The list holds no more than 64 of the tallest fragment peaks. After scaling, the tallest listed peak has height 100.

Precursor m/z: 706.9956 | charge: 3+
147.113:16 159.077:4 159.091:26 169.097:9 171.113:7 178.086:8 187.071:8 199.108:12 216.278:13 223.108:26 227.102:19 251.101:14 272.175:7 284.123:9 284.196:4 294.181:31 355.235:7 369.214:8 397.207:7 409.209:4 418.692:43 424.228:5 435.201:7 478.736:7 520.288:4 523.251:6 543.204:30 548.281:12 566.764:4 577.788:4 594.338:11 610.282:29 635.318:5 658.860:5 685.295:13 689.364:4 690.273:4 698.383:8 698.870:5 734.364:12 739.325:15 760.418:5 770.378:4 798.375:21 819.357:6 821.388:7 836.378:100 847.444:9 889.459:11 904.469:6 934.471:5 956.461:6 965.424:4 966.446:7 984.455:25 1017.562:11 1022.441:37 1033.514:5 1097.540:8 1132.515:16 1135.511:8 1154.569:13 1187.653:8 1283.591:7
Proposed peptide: YSPEHALWLGEPESNDFK, 0.99
PTMs: none; Bonds covered: 13 of 17; Precursor neutral mass: 2117.965 Da
Explained peaks:
147.113 16 y1
159.077 4 int GE-CO
159.091 26 imm. W
169.097 9 ?
171.113 7 int LG
178.086 8 ?
187.071 8 int GE
199.108 12 int PE-CO
216.278 13 ?
223.108 26 a2
227.102 19 int PE
251.101 14 b2
272.175 7 ?
284.123 9 int GEP
284.196 4 ?
294.181 31 y2
355.235 7 ?
369.214 8 ?
397.207 7 int LGEP
409.209 4 y3
418.692 43 y7^2
424.228 5 ?
435.201 7 int PEHA
478.736 7 ?
520.288 4 ?
523.251 6 y4
543.204 30 int PESND
548.281 12 int PEHAL
566.764 4 ?
577.788 4 b10^2
594.338 11 ?
610.282 29 y5
635.318 5 ?
658.860 5 ?
685.295 13 b6
689.364 4 ?
690.273 4 int PESNDF
698.383 8 ?
698.870 5 ?
734.364 12 int PEHALW
739.325 15 y6
760.418 5 ?
770.378 4 a7
798.375 21 b7
819.357 6 y7-NH3
821.388 7 ?
836.378 100 y7
847.444 9 ?
889.459 11 ?
904.469 6 ?
934.471 5 ?
956.461 6 a8
965.424 4 y8
966.446 7 b8-H2O
984.455 25 b8
1017.562 11 ?
1022.441 37 y9
1033.514 5 ?
1097.540 8 b9
1132.515 16 ?
1135.511 8 ?
1154.569 13 b10
1187.653 8 ?
1283.591 7 ?

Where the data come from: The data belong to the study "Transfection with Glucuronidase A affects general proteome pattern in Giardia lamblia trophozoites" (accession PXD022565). Sample origin: Giardia duodenalis assemblage B. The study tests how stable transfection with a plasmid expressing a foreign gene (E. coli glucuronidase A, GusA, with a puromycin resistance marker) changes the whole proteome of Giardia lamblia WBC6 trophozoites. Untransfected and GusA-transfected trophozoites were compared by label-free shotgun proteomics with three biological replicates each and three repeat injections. Conditions of this sample: strain: WBC6; material: trophozoites; genotype: wild type (untransfected); medium: modified TYI-S-33. Cleavage enzyme: trypsin. Setup: Q Exactive HF, HCD.